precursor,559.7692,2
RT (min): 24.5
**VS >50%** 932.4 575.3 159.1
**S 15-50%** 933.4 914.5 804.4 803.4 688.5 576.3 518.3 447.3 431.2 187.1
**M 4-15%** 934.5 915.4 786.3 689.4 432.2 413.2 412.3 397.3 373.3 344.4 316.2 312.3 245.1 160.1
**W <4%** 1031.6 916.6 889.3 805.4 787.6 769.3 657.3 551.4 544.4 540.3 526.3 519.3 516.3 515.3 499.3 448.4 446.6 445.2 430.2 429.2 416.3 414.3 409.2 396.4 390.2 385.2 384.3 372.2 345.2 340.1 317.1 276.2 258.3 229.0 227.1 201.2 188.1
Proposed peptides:
1. SVEDIGAGNEK (99%)
Modifications: none
Mass error: -1.1 ppm
Explained intensity: 84%
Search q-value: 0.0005
Stretches of unproven order: S1-V2, E10-K11
Peak identities: 276.2 [y(2) +EK], 390.2 [y(3) +N], 447.3 [y(4) +G], 518.3 [y(5) +A], 575.3 [y(6) +G], 688.5 [y(7) +I], 803.4 [y(8) +D], 932.4 [y(9) +E], 187.1 [b(2) +SV], 316.2 [b(3) +E], 431.2 [b(4) +D], 544.4 [b(5) +I], 258.3 [y(2)-H2O], 372.2 [y(3)-H2O], 373.3 [y(3)-NH3], 429.2 [y(4)-H2O], 786.3 [y(8)-NH3], 914.5 [y(9)-H2O], 413.2 [b(4)-H2O], 526.3 [b(5)-H2O], 159.1 [a(2)], 432.2 [b(4) iso1], 448.4 [y(4) iso1], 519.3 [y(5) iso1], 576.3 [y(6) iso1], 689.4 [y(7) iso1], 804.4 [y(8) iso1], 933.4 [y(9) iso1]

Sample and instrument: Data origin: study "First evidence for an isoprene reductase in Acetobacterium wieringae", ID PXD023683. Digestion of the proteins employed trypsin. Fragmentation by HCD; spectra measured on Orbitrap Fusion Lumos. Fragment tolerance: 0.5 m/z.